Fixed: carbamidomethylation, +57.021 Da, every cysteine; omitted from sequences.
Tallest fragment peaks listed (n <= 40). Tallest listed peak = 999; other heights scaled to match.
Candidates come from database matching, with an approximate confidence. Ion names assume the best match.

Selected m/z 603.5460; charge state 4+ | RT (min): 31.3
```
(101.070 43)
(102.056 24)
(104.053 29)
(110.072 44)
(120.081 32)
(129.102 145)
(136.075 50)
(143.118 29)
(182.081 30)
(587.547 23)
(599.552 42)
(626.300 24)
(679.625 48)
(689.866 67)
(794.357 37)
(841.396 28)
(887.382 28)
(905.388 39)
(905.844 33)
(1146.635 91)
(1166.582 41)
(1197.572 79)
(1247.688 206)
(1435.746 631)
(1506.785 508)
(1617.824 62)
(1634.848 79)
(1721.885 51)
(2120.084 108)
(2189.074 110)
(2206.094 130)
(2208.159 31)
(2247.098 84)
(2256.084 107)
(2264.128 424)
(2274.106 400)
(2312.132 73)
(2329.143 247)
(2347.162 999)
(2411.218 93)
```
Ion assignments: 1146.635 (y10), 1247.688 (y11 +T), 689.866 (y12^2 +M), 1435.746 (y13 +G), 1506.785 (y14 +A), 1634.848 (y15 +Q), 1721.885 (y16 +S), 2120.084 (y20), 2264.128 (y22 +GS), 905.388 (b9), 1617.824 (y15-17), 2189.074 (y21-18), 2247.098 (y22-17), 626.300 (b7-64), 841.396 (b9-64), 887.382 (b9-18), 587.547 (precursor-64^4), 101.070 (imm Q), 104.053 (imm M), 136.075 (imm Y)
Rank 1: M[Oxidation]GSNRGASQAGMTGYGRPRQIIS, 90%
Chemical formula: C97H163N35O33S2; Matched intensity: 50%; Backbone bonds with an ion: 9 of 22; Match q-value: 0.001; Source protein: Transgelin (Tagln, P37804); Position in protein: 179-201; Organism: Mus musculus; Order not shown by the fragments: G2-S3, N4-A7, G14-S23

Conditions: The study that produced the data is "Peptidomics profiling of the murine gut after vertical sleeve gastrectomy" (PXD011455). The sample was sourced from Mus musculus. Conditions of this sample: extract: 80% acetonitrile supernatant, HLB solid phase extraction, reduced and alkylated peptides. Enzyme field: none; sample not digested. MS/MS acquired on Q Exactive.